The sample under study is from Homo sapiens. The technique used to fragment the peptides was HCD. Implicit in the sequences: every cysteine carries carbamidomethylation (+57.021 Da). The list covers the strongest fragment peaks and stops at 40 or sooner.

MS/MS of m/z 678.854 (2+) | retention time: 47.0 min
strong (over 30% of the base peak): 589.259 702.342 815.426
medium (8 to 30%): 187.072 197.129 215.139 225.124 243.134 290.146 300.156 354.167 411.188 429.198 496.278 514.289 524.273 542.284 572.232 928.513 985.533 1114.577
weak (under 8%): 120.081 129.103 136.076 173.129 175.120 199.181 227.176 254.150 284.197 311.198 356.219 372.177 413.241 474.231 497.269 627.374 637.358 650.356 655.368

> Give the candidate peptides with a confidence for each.
ELEGILLPSDRD (prob. 0.99)

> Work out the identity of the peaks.
internal EG: 187.072
internal IL-CO: 199.181
a2: 215.139
b2-H2O: 225.124
internal IL: 227.176
b2: 243.134
internal GIL: 284.197
y2: 290.146
internal LEG: 300.156
b3-H2O: 354.167
b3: 372.177
b4-H2O: 411.188
internal LEGI: 413.241
b4: 429.198
a5: 514.289
b5-H2O: 524.273
b5: 542.284
y5-NH3: 572.232
y5: 589.259
a6: 627.374
b6-H2O: 637.358
b6: 655.368
y6: 702.342
y7: 815.426
y8: 928.513
y9: 985.533
y10: 1114.577

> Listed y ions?
y2, y5, y6, y7, y8, y9 and y10.

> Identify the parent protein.
Protein OS-9 (OS9, Q13438), residues 439 to 450.

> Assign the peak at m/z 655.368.
m/z: 655.368 | Ion: b6 | Description: the first 6 residues (ELEGIL), charge 1+